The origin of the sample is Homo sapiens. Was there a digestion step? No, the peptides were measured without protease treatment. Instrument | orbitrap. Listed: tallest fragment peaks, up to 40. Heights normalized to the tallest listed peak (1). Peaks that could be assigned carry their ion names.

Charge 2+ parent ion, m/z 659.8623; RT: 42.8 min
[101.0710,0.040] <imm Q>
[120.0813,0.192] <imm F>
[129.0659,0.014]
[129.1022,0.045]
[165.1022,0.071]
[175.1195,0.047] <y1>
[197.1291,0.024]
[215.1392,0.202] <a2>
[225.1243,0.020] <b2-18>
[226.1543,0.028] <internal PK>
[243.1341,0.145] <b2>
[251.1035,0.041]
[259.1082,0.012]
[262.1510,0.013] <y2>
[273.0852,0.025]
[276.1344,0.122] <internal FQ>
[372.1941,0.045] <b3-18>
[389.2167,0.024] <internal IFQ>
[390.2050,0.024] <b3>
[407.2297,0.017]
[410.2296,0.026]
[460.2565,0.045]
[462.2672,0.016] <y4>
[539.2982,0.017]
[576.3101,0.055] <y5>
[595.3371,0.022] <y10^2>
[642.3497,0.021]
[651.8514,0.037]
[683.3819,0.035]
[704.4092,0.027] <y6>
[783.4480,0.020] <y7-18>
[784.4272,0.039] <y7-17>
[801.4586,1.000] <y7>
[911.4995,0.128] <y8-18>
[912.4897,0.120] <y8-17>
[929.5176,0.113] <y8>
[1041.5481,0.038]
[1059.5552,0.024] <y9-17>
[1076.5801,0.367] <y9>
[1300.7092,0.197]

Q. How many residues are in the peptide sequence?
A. It has 11 residues.

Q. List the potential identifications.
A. EIFQPKNSISR, 99%

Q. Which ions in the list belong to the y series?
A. y1, y2, y4, y5, y6, y7, y8, y9 and y10.

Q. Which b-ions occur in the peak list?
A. b2 and b3.

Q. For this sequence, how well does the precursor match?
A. The computed m/z is 659.8593; the error is therefore +4.5 ppm.